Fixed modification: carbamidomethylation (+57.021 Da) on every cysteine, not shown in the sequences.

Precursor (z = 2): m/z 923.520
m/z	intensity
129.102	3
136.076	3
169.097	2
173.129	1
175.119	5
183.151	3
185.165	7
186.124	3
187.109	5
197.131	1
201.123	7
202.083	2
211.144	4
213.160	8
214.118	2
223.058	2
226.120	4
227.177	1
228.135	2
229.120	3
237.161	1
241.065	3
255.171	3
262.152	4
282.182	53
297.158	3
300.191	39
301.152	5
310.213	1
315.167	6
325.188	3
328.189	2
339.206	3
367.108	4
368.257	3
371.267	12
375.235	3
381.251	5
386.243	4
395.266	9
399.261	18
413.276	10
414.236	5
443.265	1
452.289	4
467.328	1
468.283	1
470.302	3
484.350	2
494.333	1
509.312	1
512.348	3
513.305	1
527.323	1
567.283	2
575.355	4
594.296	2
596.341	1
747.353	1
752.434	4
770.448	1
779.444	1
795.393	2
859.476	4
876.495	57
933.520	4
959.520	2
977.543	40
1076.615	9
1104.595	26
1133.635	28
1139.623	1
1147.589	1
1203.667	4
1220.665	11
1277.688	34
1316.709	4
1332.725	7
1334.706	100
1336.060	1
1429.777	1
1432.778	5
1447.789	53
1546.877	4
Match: VSLVLGGSGVTPGFSLLSR (good, 90%)
Bond coverage: 15 of 18
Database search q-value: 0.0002
Measured neutral mass: 1845.025 Da
Residues whose order the peaks leave open: V1-S2, G13-F14, S15-L16
Interpreted peaks: {"b2-H2O": 169.097, "internal SL-CO": 173.129, "y1": 175.119, "internal LV-CO": 185.165, "b2": 187.109, "internal SL": 201.123, "internal GGS": 202.083, "internal LV": 213.160, "internal LL": 227.177, "internal LGG": 228.135, "y2": 262.152, "b3-H2O": 282.182, "b3": 300.191, "internal GSGV": 301.152, "internal LGGS": 315.167, "a4": 371.267, "y3": 375.235, "b4-H2O": 381.251, "b4": 399.261, "internal SLVL": 413.276, "a5": 484.350, "b5-H2O": 494.333, "b5": 512.348, "y5": 575.355, "b9-H2O": 752.434, "b9": 770.448, "y7": 779.444, "y8-NH3": 859.476, "y8": 876.495, "y9": 977.543, "y10": 1076.615, "y11": 1133.635, "y12": 1220.665, "y13": 1277.688, "y14-H2O": 1316.709, "y14": 1334.706, "y15-H2O": 1429.777, "y15": 1447.789, "y16": 1546.877}

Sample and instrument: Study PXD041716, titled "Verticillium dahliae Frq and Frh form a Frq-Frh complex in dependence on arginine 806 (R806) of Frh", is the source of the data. Material from Verticillium dahliae JR2 was analysed. The sample: strain: JR2; material: mycelium; medium: simulated xylem medium; time: 2 days; extract: GFP pull-down eluate. enzyme=trypsin. Analysis was carried out on Q Exactive HF. The software merged each recognised isotope cluster into one peak at charge 1.